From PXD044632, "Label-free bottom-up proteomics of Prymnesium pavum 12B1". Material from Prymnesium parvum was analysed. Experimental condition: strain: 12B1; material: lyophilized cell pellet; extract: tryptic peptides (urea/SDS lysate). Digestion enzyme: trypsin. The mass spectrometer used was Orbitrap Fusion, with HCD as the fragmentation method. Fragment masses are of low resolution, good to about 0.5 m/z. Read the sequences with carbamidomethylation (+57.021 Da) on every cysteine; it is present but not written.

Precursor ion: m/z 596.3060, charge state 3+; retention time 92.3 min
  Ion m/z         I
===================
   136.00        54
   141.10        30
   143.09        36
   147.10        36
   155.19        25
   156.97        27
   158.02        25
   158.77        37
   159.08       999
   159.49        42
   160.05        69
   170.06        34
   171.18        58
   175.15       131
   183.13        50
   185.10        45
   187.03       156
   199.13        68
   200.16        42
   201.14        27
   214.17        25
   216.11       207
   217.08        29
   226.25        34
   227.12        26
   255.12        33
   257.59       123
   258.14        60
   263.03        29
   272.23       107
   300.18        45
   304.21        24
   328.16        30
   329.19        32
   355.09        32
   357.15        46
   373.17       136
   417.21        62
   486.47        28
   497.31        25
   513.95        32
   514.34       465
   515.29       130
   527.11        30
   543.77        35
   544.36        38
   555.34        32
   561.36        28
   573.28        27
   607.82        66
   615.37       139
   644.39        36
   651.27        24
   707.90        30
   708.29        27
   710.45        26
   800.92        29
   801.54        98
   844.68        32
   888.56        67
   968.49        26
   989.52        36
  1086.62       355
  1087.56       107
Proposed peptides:
1. DAWLSKPTSWTPLER: 99%
Modified residues: none
Precursor error: -4.9 ppm
Share of listed intensity explained: 65%
Backbone bonds with an ion: 12 of 14
Species: Prymnesium parvum
Residues whose order the peaks leave open: D1-A2, L4-S5
Annotated peaks: y(1) = 175.15 | y(2) = 304.21 | y(3) = 417.21 | y(4) = 514.34 | y(4)^2 = 257.59 | y(5) = 615.37 | y(6) = 801.54 | y(7) = 888.56 | y(8) = 989.52 | y(9) = 1086.62 | y(9)^2 = 543.77 | y(10)^2 = 607.82 | y(12)^2 = 707.90 | y(13)^2 = 800.92 | b(2) = 187.03 | b(3) = 373.17 | b(5) = 573.28 | y(4)-NH3 = 497.31 | b(5)-H2O = 555.34 | b(9)-H2O = 968.49 | W immonium = 159.08 | y(4) isotope = 515.29 | y(9) isotope = 1087.56